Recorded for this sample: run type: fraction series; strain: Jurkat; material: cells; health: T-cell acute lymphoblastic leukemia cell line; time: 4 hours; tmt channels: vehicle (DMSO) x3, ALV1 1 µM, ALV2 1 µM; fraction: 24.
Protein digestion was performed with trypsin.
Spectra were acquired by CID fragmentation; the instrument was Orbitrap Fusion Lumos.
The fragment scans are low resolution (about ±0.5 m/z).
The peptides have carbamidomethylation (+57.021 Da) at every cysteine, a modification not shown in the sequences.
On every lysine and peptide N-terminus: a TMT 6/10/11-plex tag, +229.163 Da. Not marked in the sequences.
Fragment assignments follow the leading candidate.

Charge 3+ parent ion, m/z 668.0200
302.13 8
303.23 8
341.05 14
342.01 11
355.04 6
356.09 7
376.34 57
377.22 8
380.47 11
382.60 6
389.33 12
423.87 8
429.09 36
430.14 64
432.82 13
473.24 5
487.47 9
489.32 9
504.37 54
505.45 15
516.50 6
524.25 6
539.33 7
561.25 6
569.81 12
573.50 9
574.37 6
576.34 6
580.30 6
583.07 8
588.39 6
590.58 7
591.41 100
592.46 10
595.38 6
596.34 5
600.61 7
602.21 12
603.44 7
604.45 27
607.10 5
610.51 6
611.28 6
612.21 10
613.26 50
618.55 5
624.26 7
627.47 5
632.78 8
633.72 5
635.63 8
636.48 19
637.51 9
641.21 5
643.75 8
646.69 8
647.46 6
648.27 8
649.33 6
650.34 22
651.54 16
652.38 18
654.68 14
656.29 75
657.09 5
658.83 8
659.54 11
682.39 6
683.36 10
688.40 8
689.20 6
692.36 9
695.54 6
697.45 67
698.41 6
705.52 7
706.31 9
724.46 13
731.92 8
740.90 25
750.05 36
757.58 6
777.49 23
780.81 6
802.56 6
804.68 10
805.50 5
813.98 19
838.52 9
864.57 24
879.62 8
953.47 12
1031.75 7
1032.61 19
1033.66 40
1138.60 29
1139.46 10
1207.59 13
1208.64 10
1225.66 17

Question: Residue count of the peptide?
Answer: It has 13 residues.

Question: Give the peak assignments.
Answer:
  376.34 y1
  389.33 y4^2
  432.82 y5^2
  504.37 y2
  505.45 y2+i
  524.25 b2
  569.81 b8^2
  583.07 y8^2
  591.41 y3
  592.46 y3+i
  604.45 b9-H2O^2
  613.26 b9^2
  697.45 b10-H2O^2
  724.46 b4
  740.90 b11-H2O^2
  750.05 b11^2
  777.49 y4
  838.52 b5
  864.57 y5
  953.47 b6
  1032.61 y7-NH3
  1138.60 b8
  1139.46 b8+i
  1207.59 b9-H2O
  1208.64 b9-H2O+i
  1225.66 b9

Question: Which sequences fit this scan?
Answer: FFSLNDGQSWSQK, probability 99%